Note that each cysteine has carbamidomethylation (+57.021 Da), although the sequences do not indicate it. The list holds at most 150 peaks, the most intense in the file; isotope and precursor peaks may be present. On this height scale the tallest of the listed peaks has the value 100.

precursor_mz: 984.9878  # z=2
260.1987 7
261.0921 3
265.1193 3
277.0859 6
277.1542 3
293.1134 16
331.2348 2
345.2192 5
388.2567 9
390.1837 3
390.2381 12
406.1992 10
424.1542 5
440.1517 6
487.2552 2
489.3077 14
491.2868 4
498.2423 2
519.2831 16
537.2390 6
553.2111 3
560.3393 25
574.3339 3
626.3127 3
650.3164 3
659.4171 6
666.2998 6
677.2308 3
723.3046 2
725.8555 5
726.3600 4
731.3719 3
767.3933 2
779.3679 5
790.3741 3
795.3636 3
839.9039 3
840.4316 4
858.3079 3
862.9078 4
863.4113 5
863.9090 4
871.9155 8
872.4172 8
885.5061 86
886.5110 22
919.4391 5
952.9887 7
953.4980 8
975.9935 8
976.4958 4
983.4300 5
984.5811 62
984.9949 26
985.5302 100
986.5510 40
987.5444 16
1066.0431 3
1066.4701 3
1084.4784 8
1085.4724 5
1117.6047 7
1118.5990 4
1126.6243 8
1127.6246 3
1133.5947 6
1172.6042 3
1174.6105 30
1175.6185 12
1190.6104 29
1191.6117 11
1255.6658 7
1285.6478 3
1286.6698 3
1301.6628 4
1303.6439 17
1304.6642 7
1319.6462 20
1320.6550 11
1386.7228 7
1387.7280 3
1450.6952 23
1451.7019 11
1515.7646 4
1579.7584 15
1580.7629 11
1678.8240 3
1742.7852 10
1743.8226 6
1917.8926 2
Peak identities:
* 260.1987 = y2
* 261.0921 = internal EM
* 265.1193 = internal YE-CO
* 277.1542 = internal LY
* 293.1134 = internal YE
* 331.2348 = y3
* 388.2567 = y4
* 390.2381 = b3
* 406.1992 = internal LYE
* 424.1542 = internal YEM
* 489.3077 = y5
* 491.2868 = a4
* 519.2831 = b4
* 537.2390 = internal LYEM
* 560.3393 = y6
* 650.3164 = b5
* 659.4171 = y7
* 725.8555 = y14^2+
* 726.3600 = y14^2+ M+1
* 779.3679 = b6
* 790.3741 = y15^2+
* 839.9039 = y16-CH4SO^2+
* 862.9078 = y16-H2O^2+
* 863.4113 = y16-H2O^2+ M+1
* 863.9090 = y16-H2O^2+ M+2
* 871.9155 = y16^2+
* 872.4172 = y16^2+ M+1
* 885.5061 = y9
* 886.5110 = y9 M+1
* 919.4391 = y17-H2O^2+
* 952.9887 = precursor-CH4SO^2+
* 953.4980 = precursor-CH4SO^2+ M+1
* 975.9935 = precursor-H2O^2+
* 976.4958 = precursor-H2O^2+ M+1
* 984.9949 = precursor^2+
* 1066.4701 = b9-H2O
* 1084.4784 = b9
* 1085.4724 = b9 M+1
* 1133.5947 = y11
* 1172.6042 = y12-H2O
* 1190.6104 = y12
* 1191.6117 = y12 M+1
* 1301.6628 = y13-H2O
* 1319.6462 = y13
* 1320.6550 = y13 M+1
* 1450.6952 = y14
* 1451.7019 = y14 M+1
* 1579.7584 = y15
* 1580.7629 = y15 M+1
* 1742.7852 = y16
Candidate: ILYEMEGM[Oxidation]TPEVATGALK
Reliability: 98%
Other contenders: none close
Modified residues: oxidation on M8 | Theoretical neutral mass: 1967.9584 Da | Cleavages seen: 13 of 17 | Source protein: Large ribosomal subunit protein uL16 (rplP, Q1D768) | Precursor neutral mass: 1967.961 Da | Residues the ladder does not order: M8-T9, P10-E11, L17-K18

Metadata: Taxon: Myxococcus xanthus DK 1622. Conditions of this sample: strain: DK1622 background; material: cells. Proteolytic enzyme: trypsin. Instrument: Orbitrap Exploris 480 (fragmentation by HCD).